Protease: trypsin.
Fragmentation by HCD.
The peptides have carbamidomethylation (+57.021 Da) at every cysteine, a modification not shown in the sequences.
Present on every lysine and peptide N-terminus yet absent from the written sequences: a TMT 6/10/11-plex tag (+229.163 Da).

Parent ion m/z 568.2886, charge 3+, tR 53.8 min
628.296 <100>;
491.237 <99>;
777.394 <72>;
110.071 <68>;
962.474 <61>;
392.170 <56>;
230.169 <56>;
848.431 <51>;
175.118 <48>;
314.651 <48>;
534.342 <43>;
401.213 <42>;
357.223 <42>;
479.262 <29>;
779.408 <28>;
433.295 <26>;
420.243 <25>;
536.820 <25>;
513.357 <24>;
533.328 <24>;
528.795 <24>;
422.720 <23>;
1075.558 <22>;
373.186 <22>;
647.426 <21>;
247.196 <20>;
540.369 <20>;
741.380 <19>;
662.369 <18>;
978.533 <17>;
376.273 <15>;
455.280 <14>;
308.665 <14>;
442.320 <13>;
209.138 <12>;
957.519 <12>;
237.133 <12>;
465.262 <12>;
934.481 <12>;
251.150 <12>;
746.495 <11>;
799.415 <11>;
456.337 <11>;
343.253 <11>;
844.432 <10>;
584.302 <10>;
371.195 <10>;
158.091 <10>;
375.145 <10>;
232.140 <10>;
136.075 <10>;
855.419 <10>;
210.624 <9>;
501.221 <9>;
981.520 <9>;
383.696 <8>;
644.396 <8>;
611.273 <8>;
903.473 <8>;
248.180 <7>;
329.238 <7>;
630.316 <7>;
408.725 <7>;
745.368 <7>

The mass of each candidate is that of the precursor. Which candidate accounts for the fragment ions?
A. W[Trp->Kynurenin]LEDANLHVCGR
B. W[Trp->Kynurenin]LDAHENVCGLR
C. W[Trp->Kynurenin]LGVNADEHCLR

Which one? A, W[Trp->Kynurenin]LEDANLHVCGR.

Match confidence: strong
Fragment matches: 628.296 (y5); 491.237 (y4); 777.394 (b4); 110.071 (imm. H); 962.474 (b6); 392.170 (y3); 230.169 (cleaved tag); 848.431 (b5); 175.118 (y1); 314.651 (y5++); 420.243 (b1); 533.328 (b2); 1075.558 (b7); 741.380 (y6); 662.369 (b3); 209.138 (int HV-CO); 237.133 (int HV); 934.481 (a6); 251.150 (int LH); 371.195 (y6++); 158.091 (y1-NH3); 375.145 (y3-NH3); 232.140 (y2); 855.419 (y7); 611.273 (y5-NH3)